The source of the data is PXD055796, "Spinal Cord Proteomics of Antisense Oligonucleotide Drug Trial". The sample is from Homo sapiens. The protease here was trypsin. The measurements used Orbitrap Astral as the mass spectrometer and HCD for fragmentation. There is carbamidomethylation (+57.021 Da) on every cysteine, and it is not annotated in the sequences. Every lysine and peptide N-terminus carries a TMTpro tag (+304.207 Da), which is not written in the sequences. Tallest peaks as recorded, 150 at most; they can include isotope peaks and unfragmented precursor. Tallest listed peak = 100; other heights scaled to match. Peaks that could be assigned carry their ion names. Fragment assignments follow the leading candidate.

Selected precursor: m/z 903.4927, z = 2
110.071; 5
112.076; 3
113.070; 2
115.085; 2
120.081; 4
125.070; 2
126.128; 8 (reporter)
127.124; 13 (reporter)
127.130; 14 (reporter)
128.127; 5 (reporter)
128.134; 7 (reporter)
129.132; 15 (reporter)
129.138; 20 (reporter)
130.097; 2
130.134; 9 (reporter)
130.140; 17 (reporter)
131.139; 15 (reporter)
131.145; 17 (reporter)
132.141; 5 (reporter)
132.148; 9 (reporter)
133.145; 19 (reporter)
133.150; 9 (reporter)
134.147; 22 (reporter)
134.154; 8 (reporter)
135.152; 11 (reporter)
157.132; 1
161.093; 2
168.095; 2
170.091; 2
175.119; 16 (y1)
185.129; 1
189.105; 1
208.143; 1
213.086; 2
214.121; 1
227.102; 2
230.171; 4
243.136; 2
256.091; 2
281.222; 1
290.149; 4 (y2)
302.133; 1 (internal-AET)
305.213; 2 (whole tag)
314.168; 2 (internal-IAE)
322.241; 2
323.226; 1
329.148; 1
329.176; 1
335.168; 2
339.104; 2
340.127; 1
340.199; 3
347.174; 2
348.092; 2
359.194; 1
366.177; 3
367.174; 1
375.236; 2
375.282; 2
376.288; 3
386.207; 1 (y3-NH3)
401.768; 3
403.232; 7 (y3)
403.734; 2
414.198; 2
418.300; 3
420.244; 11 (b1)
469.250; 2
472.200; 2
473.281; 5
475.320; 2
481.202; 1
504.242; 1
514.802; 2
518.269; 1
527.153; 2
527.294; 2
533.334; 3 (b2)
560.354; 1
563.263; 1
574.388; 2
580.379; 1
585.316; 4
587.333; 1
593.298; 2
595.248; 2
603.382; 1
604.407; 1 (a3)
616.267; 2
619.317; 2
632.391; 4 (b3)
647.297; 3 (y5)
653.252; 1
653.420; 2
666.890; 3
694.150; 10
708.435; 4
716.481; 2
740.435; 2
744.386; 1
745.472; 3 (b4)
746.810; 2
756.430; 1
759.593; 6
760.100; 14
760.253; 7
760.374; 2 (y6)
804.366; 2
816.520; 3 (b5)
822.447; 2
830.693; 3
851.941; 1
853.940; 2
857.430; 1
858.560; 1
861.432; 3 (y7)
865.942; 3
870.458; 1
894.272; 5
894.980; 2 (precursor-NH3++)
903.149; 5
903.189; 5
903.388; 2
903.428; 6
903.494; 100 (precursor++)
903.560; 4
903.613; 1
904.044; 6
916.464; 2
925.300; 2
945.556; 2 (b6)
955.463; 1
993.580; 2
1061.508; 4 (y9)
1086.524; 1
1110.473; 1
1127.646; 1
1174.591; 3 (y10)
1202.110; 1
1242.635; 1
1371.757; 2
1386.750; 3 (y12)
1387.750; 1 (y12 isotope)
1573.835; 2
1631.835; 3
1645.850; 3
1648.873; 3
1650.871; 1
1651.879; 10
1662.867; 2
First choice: DIVIAETLEDLDR - 0.99
PTMs: only the fixed ones
Elemental formula: C72[13C]7H133N17[15N]2O28
Calculated mass: 1804.9743 Da
Intensity explained: 60%
Bond coverage: 11 of 12
Protein: Reticulocalbin-3 (RCN3, Q96D15)
Organism: Homo sapiens
Residues whose order the peaks leave open: E9-D10